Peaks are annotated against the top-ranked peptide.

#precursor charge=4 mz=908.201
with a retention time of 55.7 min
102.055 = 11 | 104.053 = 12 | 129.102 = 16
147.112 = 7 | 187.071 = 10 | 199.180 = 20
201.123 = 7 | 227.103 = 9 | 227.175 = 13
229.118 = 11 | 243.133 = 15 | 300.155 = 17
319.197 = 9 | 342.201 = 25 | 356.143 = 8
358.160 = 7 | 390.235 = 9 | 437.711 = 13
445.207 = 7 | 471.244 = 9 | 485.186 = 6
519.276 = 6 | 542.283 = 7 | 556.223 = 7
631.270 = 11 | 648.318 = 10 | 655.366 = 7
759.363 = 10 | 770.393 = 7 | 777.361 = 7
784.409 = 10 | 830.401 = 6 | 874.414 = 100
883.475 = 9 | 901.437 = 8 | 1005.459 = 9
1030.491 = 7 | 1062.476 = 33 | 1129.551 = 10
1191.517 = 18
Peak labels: 874.414 [y8] | 1062.476 [y10] | 342.201 [b3] | 199.180 [a2] | 1191.517 [y11] | 300.155 [internal AEV] | 129.102 [y1-18] | 243.133 [internal LE] | 227.175 [b2] | 437.711 [y8^2] | 104.053 [imm M] | 631.270 [internal PFAEGE] | 102.055 [imm E] | 229.118 [internal LD] | 187.071 [internal EG] | 784.409 [b7] | 648.318 [y6] | 1005.459 [y9] | 883.475 [b8] | 390.235 [y4] | 227.103 [internal PE] | 319.197 [y3] | 471.244 [internal LDLE] | 356.143 [internal PEE] | 777.361 [y7] | 201.123 [y2-17] | 655.366 [b6] | 556.223 [internal PEEEA] | 358.160 [internal DLE] | 445.207 [internal PFAE] | 147.112 [y1] | 519.276 [y5] | 485.186 [internal PEEE]
Peptide: ILDLEAEVNTVVEAAKPFAEGEIEGMPEEEATAK (fairly confident, 90%)
Modifications: none; Formula: C158H253N37O58S; Matched intensity: 90%; Cleavages seen: 15 of 33; Source protein: EF-hand domain-containing protein (PCOR1329_LOCUS46359, A0ABN9U967); Residues: 77-110; Measured neutral mass: 3628.775 Da

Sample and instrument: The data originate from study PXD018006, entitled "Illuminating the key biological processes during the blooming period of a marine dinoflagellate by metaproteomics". The sample material stems from Prorocentrum donghaiense. Digest: trypsin. Spectra from Q Exactive HF, fragmentation method HCD.